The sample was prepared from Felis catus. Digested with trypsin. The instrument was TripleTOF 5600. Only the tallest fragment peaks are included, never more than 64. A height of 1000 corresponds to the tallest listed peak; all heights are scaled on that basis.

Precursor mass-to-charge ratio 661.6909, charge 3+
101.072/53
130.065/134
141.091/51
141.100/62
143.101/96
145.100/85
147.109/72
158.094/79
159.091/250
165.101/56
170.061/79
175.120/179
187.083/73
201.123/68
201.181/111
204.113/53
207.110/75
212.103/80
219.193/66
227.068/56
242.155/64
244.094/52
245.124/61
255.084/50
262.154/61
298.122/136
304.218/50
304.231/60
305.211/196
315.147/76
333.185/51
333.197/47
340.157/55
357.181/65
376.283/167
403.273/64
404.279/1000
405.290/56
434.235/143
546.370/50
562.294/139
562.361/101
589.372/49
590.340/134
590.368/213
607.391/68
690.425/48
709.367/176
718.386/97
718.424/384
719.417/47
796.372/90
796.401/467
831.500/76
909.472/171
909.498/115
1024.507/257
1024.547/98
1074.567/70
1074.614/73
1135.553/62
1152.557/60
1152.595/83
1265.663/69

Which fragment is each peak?
y1 at 175.120, y2 at 262.154, y3 at 333.185, y4 at 434.235, y5 at 562.294, y6 at 709.367, y7 at 796.401, y8 at 909.472, y9 at 1024.507, y10 at 1152.557, y11 at 1265.663, b1 at 404.279, b2 at 590.368, b3 at 718.424, b4 at 831.500, b6 at 1074.567, y1-NH3 at 158.094, y2-NH3 at 245.124, y10-NH3 at 1135.553, a1 at 376.283, a2 at 562.361, a3 at 690.425, LS internal at 201.123, QD internal at 244.094, WQ internal at 315.147, imm Q at 101.072, imm W at 159.091, whole tag at 305.211

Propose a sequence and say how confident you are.
[iTRAQ8plex]-VWQLQDLSFQTASR, near certain, 99%

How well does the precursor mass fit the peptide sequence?
-1.0 ppm, based on a calculated m/z of 661.6916.

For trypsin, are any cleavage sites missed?
Zero.

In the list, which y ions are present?
y1, y2, y3, y4, y5, y6, y7, y8, y9, y10 and y11.